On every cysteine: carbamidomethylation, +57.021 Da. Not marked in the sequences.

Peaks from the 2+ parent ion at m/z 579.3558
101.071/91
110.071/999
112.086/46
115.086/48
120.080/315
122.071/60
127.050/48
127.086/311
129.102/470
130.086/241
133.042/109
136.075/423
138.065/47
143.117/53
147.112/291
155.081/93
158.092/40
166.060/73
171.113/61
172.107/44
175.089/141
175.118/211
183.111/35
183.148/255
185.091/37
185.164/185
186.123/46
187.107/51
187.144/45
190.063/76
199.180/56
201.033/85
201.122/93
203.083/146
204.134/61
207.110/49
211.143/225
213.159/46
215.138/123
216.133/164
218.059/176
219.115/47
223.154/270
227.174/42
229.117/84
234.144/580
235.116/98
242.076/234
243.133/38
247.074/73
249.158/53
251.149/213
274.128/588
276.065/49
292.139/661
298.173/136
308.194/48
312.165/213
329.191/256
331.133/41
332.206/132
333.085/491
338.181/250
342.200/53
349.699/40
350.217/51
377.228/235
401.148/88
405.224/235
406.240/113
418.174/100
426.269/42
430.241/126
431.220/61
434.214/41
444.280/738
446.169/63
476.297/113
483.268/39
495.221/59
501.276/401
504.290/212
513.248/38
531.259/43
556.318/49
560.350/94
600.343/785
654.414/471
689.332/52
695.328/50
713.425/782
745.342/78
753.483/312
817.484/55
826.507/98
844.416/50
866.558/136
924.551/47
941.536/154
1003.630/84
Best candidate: GPHIVPLPISK, probability 0.99
Mods: none
Calculated monoisotopic mass: 1156.6968 Da
Cleavages seen: 8 of 10
Protein match: Mitochondrial 37S ribosomal protein (DASC09_002910, A0AAV5QE86)
Location: 15-25
Stretches of unproven order: G1-P2, P6-L7
Assignments:
110.071: imm(H)
127.086: a2
129.102: y1-H2O
130.086: y1-NH3
147.112: y1
155.081: b2
216.133: y2-H2O
234.144: y2
274.128: b3-H2O
292.139: b3
298.173: int PIS
308.194: int PLP
350.217: int HIV
377.228: a4
405.224: b4
406.240: b8++
426.269: y4-H2O
444.280: y4
476.297: a5
504.290: b5
654.414: y6
753.483: y7
866.558: y8
924.551: b9
1003.630: y9

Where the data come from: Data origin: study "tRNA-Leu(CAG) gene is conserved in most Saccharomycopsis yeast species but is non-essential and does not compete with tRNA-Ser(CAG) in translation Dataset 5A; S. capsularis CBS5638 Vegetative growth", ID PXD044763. Sample from Saccharomycopsis capsularis. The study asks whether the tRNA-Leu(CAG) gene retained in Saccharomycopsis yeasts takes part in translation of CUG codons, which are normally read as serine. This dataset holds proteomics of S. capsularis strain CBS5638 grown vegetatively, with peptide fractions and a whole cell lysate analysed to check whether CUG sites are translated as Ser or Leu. Sample details: strain: CBS5638; material: cells; time: 3 days (vegetative growth); medium: YPD agar. Digest: trypsin. Acquisition was done on Q Exactive. Note that fragments of known charge are reported as if singly charged.